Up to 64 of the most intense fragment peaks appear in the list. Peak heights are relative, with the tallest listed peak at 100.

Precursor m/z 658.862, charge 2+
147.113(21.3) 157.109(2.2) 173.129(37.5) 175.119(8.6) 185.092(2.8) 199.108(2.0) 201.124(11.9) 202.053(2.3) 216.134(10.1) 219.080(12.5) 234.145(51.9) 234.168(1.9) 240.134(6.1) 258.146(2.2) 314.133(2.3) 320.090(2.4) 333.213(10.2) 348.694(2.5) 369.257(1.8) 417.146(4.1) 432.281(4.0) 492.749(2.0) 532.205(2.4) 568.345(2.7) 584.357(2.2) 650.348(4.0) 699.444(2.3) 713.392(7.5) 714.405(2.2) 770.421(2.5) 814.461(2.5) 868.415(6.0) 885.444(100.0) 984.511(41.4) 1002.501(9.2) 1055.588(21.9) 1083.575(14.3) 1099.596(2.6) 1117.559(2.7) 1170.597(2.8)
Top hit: RVLNTEGDVVSK [99%]
PTMs: none | Formula: C55H97N17O20 | Theoretical neutral mass: 1315.7096 Da | Cleavages seen: 8 of 11 | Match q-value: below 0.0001 | Protein match: Sulfhydryl oxidase (QSOX1, A0A9L0S1K0) | Protein's organism: Equus caballus | Observed mass: 1315.709 Da | Order taken from the database: R1-L3, N4-T5
Peak assignments:
* 147.113 = y1
* 216.134 = y2-H2O
* 234.145 = y2
* 333.213 = y3
* 369.257 = b3
* 432.281 = y4
* 584.357 = b5
* 650.348 = precursor-NH3++
* 713.392 = b6
* 770.421 = b7
* 868.415 = b8-NH3
* 885.444 = b8
* 984.511 = b9
* 1055.588 = a10
* 1083.575 = b10
* 1170.597 = b11

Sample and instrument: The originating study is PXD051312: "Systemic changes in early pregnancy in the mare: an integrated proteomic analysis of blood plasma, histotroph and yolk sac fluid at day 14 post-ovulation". Origin (species): Equus caballus. The digest was prepared with trypsin. Precursor fragmentation: HCD.